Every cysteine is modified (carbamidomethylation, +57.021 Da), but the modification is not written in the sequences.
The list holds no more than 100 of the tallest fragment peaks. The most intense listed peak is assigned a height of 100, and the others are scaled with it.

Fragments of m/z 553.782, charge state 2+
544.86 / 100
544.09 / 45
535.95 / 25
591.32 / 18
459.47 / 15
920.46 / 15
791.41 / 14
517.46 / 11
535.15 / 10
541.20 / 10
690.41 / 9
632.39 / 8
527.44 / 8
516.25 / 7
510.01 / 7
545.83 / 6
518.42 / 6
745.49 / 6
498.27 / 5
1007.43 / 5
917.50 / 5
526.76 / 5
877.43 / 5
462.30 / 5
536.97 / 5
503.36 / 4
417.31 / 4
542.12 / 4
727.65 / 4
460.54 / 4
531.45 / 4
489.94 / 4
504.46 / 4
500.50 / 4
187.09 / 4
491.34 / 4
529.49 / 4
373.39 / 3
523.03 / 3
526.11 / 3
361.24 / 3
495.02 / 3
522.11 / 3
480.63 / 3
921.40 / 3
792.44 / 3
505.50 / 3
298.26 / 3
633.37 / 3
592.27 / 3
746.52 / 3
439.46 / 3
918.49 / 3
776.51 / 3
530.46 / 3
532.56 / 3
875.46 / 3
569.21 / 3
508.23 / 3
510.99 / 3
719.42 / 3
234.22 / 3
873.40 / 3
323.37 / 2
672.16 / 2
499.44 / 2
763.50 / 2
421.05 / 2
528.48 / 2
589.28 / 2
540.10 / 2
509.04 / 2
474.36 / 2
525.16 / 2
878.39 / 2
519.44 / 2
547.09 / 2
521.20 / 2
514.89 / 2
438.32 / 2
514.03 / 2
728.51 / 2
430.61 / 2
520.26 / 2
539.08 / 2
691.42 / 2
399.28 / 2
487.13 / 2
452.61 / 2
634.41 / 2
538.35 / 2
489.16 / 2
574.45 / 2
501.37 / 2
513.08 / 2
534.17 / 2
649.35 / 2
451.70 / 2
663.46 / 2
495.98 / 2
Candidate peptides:
  VSETVEEVSK: 99%
PTMs: none
Elemental formula: C46H79N11O20
Share of listed intensity explained: 37%
Observed mass: 1105.549 Da
Annotation:
parent-H2O++ 544.86
y5 591.32
y8 920.46
y7 791.41
y6 690.41
b5 516.25
b5-H2O 498.27
y9 1007.43
y4 462.30
b2 187.09
y8 13C 921.40
y7 13C 792.44
y5 13C 592.27
y2 234.22
b8 873.40
b5-H2O 13C 499.44
y6 13C 691.42
b4-H2O 399.28

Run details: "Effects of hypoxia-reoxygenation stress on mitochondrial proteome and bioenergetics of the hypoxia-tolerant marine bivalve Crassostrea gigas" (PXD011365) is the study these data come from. Origin (species): Magallana gigas. Sample conditions: material: gill mitochondria; extract: phosphoprotein-enriched mitochondrial proteins. The sample was digested using trypsin. Fragment masses are of low resolution, good to about 0.5 m/z.